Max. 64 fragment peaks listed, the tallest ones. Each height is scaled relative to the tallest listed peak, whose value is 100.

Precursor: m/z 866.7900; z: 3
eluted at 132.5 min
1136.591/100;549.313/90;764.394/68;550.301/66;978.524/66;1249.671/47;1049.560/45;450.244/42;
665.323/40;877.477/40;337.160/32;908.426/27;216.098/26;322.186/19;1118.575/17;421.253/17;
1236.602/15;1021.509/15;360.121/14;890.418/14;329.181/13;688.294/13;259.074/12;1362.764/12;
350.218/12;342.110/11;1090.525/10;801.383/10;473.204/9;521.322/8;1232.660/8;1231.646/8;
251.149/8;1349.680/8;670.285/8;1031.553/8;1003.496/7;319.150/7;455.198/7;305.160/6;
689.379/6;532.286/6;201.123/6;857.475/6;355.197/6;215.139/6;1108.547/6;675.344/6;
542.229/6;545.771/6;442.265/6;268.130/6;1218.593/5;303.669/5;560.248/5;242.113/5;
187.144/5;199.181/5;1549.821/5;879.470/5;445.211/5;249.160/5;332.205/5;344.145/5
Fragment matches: -
Peptide: no confident match
Observed mass: 2597.348 Da

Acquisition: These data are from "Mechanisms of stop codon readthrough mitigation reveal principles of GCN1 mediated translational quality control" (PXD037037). Species listed for the study: Caenorhabditis elegans and Homo sapiens. The proteins underwent trypsin digestion. The instrument in this experiment was Q Exactive HF; ions were fragmented by HCD.